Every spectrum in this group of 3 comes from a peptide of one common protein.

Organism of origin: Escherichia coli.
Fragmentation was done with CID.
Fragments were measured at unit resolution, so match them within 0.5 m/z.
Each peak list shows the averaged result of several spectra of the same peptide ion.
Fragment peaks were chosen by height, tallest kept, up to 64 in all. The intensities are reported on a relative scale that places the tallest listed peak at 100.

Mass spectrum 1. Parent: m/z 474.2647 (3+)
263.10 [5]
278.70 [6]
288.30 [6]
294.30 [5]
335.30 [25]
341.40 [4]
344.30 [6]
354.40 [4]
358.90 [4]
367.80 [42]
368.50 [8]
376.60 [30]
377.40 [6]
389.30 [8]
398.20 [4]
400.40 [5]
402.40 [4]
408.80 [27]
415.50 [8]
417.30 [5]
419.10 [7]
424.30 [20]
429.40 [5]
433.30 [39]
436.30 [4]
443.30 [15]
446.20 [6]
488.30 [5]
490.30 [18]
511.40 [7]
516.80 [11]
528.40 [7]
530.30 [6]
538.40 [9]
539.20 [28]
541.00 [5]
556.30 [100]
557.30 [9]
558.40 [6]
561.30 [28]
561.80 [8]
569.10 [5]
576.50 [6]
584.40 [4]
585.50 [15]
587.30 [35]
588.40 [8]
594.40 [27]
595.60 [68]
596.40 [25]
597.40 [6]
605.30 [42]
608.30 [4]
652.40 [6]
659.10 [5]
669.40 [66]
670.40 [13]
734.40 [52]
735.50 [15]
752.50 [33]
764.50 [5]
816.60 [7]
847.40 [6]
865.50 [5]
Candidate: SQQVIIFDTTLR
Chance of being right: 0.99
Interpreted peaks: y2 288.30 | b6++ 335.30 | b3 344.30 | y6++ 376.60 | y3 389.30 | b7++ 408.80 | y7-H2O++ 424.30 | y7++ 433.30 | b4 443.30 | y4 490.30 | b9++ 516.80 | b5-H2O 538.40 | y9++ or b5-NH3 539.20 | b5 556.30 | b5 13C 557.30 | y5-H2O 587.30 | y5-H2O 13C 588.40 | y10-H2O++ 594.40 | y5 605.30 | b6 669.40 | b6 13C 670.40 | y6 752.50 | b7 816.60 | y7 865.50

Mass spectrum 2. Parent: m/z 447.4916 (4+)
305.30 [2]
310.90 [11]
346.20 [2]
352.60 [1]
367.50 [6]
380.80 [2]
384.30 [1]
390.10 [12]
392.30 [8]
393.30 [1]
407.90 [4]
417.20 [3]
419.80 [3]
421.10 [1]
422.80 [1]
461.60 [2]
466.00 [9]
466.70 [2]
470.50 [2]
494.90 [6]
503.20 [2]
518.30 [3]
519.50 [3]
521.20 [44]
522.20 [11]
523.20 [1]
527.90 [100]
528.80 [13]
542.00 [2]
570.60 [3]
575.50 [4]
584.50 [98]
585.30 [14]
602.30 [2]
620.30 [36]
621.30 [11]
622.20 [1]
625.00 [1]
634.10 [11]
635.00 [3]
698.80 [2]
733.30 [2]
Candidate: RFHGVGLATDIVESSAK
Chance of being right: 0.99
Interpreted peaks: y6++ 310.90 | b11+++ 390.10 | y4 392.30 | y4 13C 393.30 | b8++ 419.80 | b9++ 470.50 | y5-H2O 503.20 | y5 521.20 | y5 13C 522.20 | b10++ 527.90 | b11++ 584.50 | y6 620.30 | y6 13C 621.30 | b12++ 634.10

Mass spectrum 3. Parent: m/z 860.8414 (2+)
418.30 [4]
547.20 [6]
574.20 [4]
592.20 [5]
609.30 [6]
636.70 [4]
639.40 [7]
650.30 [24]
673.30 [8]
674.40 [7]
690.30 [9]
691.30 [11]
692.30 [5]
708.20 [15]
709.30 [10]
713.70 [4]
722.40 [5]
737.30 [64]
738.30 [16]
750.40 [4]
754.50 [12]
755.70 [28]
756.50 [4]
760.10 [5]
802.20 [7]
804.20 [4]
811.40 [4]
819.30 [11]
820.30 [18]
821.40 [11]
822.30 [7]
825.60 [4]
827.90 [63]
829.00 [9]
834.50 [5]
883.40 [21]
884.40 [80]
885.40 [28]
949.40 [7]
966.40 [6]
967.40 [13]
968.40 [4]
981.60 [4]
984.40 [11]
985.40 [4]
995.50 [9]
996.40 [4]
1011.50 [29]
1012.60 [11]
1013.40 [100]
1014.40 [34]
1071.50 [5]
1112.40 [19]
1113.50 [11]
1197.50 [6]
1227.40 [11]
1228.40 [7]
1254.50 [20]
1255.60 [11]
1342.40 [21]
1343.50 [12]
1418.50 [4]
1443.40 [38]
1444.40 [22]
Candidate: NYTDDVEFSCEDAGR
Chance of being right: 0.99
Interpreted peaks: y4 418.30 | y5 547.20 | b5-NH3 592.20 | b5 609.30 | y6 650.30 | b6-H2O 690.30 | b6-NH3 691.30 | b6-NH3 13C 692.30 | b6 708.20 | y13++ 722.40 | y7 737.30 | y7 13C 738.30 | b7-H2O 819.30 | b7-NH3 820.30 | b7-NH3 13C 821.40 | y8 884.40 | y8 13C 885.40 | b8-H2O 966.40 | b8-NH3 967.40 | b8-NH3 13C 968.40 | b8 984.40 | b8 13C 985.40 | y9 1013.40 | y9 13C 1014.40 | b9 1071.50 | y10 1112.40 | y10 13C 1113.50 | y11 1227.40 | y11 13C 1228.40 | y12 1342.40 | y12 13C 1343.50 | b12 1418.50 | y13 1443.40 | y13 13C 1444.40

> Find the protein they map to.
2-isopropylmalate synthase (leuA, P09151).

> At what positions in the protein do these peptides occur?
SQQVIIFDTTLR (2-13), NYTDDVEFSCEDAGR (131-145), RFHGVGLATDIVESSAK (474-490).

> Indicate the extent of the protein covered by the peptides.
The peptides cover 44 of the 523 residues, i.e. 8%.